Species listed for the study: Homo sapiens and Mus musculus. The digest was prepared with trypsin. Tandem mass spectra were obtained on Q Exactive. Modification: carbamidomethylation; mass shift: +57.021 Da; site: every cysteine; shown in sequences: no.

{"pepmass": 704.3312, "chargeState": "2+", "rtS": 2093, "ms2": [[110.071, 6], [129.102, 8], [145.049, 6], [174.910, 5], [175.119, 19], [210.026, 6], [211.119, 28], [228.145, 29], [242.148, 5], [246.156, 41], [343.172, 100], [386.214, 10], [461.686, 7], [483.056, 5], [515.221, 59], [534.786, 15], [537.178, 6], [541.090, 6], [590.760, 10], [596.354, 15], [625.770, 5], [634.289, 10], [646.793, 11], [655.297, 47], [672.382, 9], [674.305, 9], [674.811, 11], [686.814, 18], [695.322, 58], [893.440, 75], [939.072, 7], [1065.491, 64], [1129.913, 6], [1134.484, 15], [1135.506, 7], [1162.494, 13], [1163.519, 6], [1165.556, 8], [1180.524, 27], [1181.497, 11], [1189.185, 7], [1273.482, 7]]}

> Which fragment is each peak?
110.071 = immonium H, 175.119 = y1, 211.119 = b2-NH3, 228.145 = b2, 343.172 = b3, 386.214 = y4, 515.221 = b5, 590.760 = y11^2, 596.354 = y6, 695.322 = parent-H2O^2, 893.440 = y8, 1065.491 = y10, 1162.494 = y11-H2O, 1180.524 = y11

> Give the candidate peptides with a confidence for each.
ARN[Deamidated]GDHCPLGPGR
Match confidence: 99%
Next best: n/a

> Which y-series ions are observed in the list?
y1, y4, y6, y8, y10 and y11.